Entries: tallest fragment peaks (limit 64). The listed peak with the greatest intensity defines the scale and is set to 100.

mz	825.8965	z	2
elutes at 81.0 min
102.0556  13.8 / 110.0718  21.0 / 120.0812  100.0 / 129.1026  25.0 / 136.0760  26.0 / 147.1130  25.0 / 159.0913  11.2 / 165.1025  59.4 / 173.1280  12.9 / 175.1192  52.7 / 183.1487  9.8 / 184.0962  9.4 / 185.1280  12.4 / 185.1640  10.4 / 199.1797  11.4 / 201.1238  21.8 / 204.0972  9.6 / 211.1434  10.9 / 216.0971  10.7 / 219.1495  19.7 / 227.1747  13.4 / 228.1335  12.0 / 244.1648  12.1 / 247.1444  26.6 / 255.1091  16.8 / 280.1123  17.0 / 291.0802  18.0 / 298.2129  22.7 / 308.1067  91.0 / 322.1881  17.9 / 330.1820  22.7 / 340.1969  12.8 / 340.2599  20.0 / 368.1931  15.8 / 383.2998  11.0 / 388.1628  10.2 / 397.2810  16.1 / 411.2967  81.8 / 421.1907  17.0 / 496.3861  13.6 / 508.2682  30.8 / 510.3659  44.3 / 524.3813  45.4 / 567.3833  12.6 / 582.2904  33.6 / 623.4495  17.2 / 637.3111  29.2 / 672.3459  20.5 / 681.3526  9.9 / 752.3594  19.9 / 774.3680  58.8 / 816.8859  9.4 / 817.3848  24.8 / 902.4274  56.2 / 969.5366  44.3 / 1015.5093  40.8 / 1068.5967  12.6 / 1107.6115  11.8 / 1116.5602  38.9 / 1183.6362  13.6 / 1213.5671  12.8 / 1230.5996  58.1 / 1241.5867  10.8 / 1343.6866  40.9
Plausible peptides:
#1 FC[Carbamidomethyl]LNTLQHEWFR | very strong, 99%
PTMs: carbamidomethylation on C2; Formula: C76H107N21O19S; Monoisotopic mass: 1649.7773 Da; Precursor error: +0.7 ppm; Source protein: KN motif and ankyrin repeat domain-containing protein 1 (KANK1, Q14678); Residues: 1113-1124; Organism: Homo sapiens; Precursor neutral mass: 1649.778 Da; Order taken from the database: none
Interpreted peaks:
| m/z | ion |
|---|---|
| 102.0556 | imm E |
| 110.0718 | imm H |
| 120.0812 | imm F |
| 159.0913 | imm W |
| 175.1192 | y1 |
| 216.0971 | NT internal |
| 228.1335 | LN internal |
| 280.1123 | a2 |
| 308.1067 | b2 |
| 322.1881 | y2 |
| 388.1628 | C[Carbamidomethyl]LN internal |
| 421.1907 | b3 |
| 508.2682 | y3 |
| 637.3111 | y4 |
| 672.3459 | y10++ |
| 752.3594 | y11++ |
| 774.3680 | y5 |
| 816.8859 | precursor-H2O++ |
| 817.3848 | precursor-NH3++ |
| 902.4274 | y6 |
| 1015.5093 | y7 |
| 1116.5602 | y8 |
| 1213.5671 | y9-NH3 |
| 1230.5996 | y9 |
| 1343.6866 | y10 |

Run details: The biological material was derived from Homo sapiens. The sample: material: kidney tissue; method: LC-MS/MS, Q Exactive HF. Proteolysis was carried out with trypsin. Precursor fragmentation: HCD.